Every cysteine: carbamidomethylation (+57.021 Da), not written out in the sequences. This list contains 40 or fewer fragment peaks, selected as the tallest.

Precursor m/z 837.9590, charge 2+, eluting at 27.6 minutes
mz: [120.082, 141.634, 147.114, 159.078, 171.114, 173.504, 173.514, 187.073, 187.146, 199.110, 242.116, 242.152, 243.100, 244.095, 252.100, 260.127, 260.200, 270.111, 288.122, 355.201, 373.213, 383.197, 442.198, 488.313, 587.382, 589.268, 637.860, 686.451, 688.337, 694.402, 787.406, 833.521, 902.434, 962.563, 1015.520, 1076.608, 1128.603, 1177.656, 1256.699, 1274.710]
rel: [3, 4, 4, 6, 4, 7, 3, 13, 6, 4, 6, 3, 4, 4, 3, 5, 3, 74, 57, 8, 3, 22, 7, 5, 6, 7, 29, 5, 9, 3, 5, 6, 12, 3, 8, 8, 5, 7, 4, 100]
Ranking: {"DATIPTNEFVVDIIK": "99%"}
Modified residues: none
Intensity explained: 84%
Protein's organism: Saccharomyces cerevisiae
Order not fixed by the main ion series: D1-A2, D12-I13
Fragment assignments: imm F = 120.082; y1 = 147.114; a2 = 159.078; internal-PT-CO = 171.114; b2 = 187.073; internal-PT = 199.110; internal-NE = 244.095; a3 = 260.127; y2 = 260.200; b3-H2O = 270.111; b3 = 288.122; b4-H2O = 383.197; internal-PTNE = 442.198; y4 = 488.313; y5 = 587.382; internal-PTNEF = 589.268; y11(2+) = 637.860; y6 = 686.451; internal-PTNEFV = 688.337; y12(2+) = 694.402; y7 = 833.521; y8 = 962.563; y9 = 1076.608; y10 = 1177.656; y11-H2O = 1256.699; y11 = 1274.710

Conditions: Derived from Saccharomyces cerevisiae. Sample conditions: method: nano C18 LC, Orbitrap Fusion DDA, label-free. The proteins were cleaved with trypsin. The data were collected using HCD fragmentation.